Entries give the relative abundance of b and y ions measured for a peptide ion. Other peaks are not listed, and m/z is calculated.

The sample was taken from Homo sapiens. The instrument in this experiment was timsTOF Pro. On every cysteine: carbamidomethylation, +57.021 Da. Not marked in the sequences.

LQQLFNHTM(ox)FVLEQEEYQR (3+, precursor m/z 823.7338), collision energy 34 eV
x:303.178 i:38 assignment:y2
x:370.208 i:58 assignment:b3
x:466.241 i:54 assignment:y3
x:565.277 i:75 assignment:b9 2+
x:630.361 i:41 assignment:b5
x:638.811 i:64 assignment:b10 2+
x:670.828 i:100 assignment:y10 2+
x:688.345 i:51 assignment:b11 2+
x:724.326 i:39 assignment:y5
x:744.887 i:96 assignment:b12 2+
x:809.408 i:56 assignment:b13 2+
x:852.385 i:43 assignment:y6
x:863.399 i:42 assignment:y13 2+
x:920.420 i:15 assignment:y14 2+
x:981.427 i:49 assignment:y7
x:993.954 i:89 assignment:y15 2+
x:1050.496 i:12 assignment:y16 2+
x:1094.511 i:25 assignment:y8
x:1114.526 i:22 assignment:y17 2+
x:1178.555 i:52 assignment:y18 2+
x:1193.580 i:36 assignment:y9
x:1276.614 i:33 assignment:b10
x:1340.648 i:17 assignment:y10
x:1375.683 i:48 assignment:b11
x:1487.683 i:6 assignment:y11

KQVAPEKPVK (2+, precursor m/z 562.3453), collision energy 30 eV
x:343.234 i:44 assignment:y3
x:427.266 i:62 assignment:b4
x:471.329 i:86 assignment:y4
x:653.362 i:100 assignment:b6
x:697.424 i:80 assignment:y6
x:768.461 i:55 assignment:y7
x:781.457 i:46 assignment:b7
x:867.530 i:54 assignment:y8
x:995.588 i:66 assignment:y9

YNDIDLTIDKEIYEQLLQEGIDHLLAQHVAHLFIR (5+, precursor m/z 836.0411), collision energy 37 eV
x:393.140 i:59 assignment:b3
x:496.793 i:79 assignment:y8 2+
x:596.341 i:21 assignment:y10 2+
x:621.251 i:53 assignment:b5
x:709.425 i:88 assignment:y12 2+
x:734.336 i:60 assignment:b6
x:756.452 i:56 assignment:y6
x:777.954 i:100 assignment:y13 2+
x:835.383 i:24 assignment:b7
x:835.468 i:69 assignment:y14 2+
x:855.520 i:59 assignment:y7
x:892.010 i:89 assignment:y15 2+
x:927.444 i:74 assignment:b15 2+
x:985.042 i:47 assignment:y17 2+
x:992.579 i:47 assignment:y8
x:1049.071 i:61 assignment:y18 2+
x:1105.613 i:51 assignment:y19 2+
x:1162.155 i:81 assignment:y20 2+
x:1191.675 i:28 assignment:y10
x:1433.716 i:37 assignment:b12

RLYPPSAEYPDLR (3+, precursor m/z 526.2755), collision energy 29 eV
x:270.192 i:89 assignment:b2
x:288.203 i:97 assignment:y2
x:403.230 i:79 assignment:y3
x:433.256 i:49 assignment:b3
x:500.283 i:53 assignment:y4
x:530.309 i:51 assignment:b4
x:572.785 i:89 assignment:y10 2+
x:627.361 i:52 assignment:b5
x:663.346 i:100 assignment:y5
x:714.393 i:51 assignment:b6
x:785.430 i:60 assignment:b7
x:792.389 i:45 assignment:y6
x:914.473 i:42 assignment:b8
x:950.458 i:23 assignment:y8
x:1047.510 i:45 assignment:y9
x:1402.700 i:6 assignment:b12

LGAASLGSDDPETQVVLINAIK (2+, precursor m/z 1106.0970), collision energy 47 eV
x:242.150 i:78 assignment:b3
x:445.277 i:92 assignment:y4
x:558.361 i:100 assignment:y5
x:570.325 i:10 assignment:b7
x:671.445 i:75 assignment:y6
x:770.513 i:47 assignment:y7
x:772.384 i:26 assignment:b9
x:887.411 i:70 assignment:b10
x:997.640 i:54 assignment:y9
x:1324.783 i:43 assignment:y12
x:1540.749 i:35 assignment:b16

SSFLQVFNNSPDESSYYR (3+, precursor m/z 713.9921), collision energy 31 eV
x:435.224 i:53 assignment:b4
x:563.282 i:63 assignment:b5
x:588.278 i:54 assignment:y4
x:662.351 i:43 assignment:b6
x:675.310 i:37 assignment:y5
x:739.813 i:100 assignment:y12 2+
x:804.352 i:83 assignment:y6
x:809.419 i:26 assignment:b7
x:853.376 i:95 assignment:y14 2+
x:1016.432 i:62 assignment:y8
x:1037.505 i:83 assignment:b9
x:1103.464 i:21 assignment:y9

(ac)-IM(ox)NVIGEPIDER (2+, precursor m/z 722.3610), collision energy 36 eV
x:303.137 i:53 assignment:b2
x:417.180 i:100 assignment:b3
x:516.249 i:53 assignment:b4
x:629.325 i:54 assignment:y5
x:629.333 i:61 assignment:b5
x:758.368 i:56 assignment:y6
x:815.389 i:99 assignment:y7
x:815.397 i:30 assignment:b7
x:928.473 i:50 assignment:y8
x:1027.542 i:40 assignment:y9
x:1141.585 i:28 assignment:y10

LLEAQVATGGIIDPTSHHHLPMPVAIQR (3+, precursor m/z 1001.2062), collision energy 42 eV
x:356.218 i:95 assignment:b3
x:427.255 i:44 assignment:b4
x:654.382 i:51 assignment:b6
x:826.467 i:68 assignment:b8
x:860.957 i:94 assignment:y15 2+
x:883.488 i:22 assignment:b9
x:911.513 i:83 assignment:y8
x:975.012 i:100 assignment:y17 2+
x:1031.554 i:84 assignment:y18 2+
x:1046.053 i:65 assignment:b20 2+
x:1060.065 i:60 assignment:y19 2+
x:1088.576 i:99 assignment:y20 2+
x:1174.618 i:72 assignment:y22 2+

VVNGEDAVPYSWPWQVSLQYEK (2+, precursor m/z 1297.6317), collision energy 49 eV
x:370.208 i:67 assignment:b4
x:439.219 i:51 assignment:y3
x:685.315 i:64 assignment:b7
x:767.393 i:67 assignment:y6
x:784.384 i:100 assignment:b8
x:866.462 i:42 assignment:y7
x:994.520 i:73 assignment:y8
x:1277.652 i:68 assignment:y10

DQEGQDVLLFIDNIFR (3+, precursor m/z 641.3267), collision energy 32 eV
x:430.157 i:60 assignment:b4
x:549.314 i:79 assignment:y4
x:664.341 i:100 assignment:y5
x:673.242 i:50 assignment:b6
x:772.311 i:59 assignment:b7
x:777.425 i:100 assignment:y6
x:885.395 i:52 assignment:b8
x:924.494 i:53 assignment:y7
x:1037.578 i:59 assignment:y8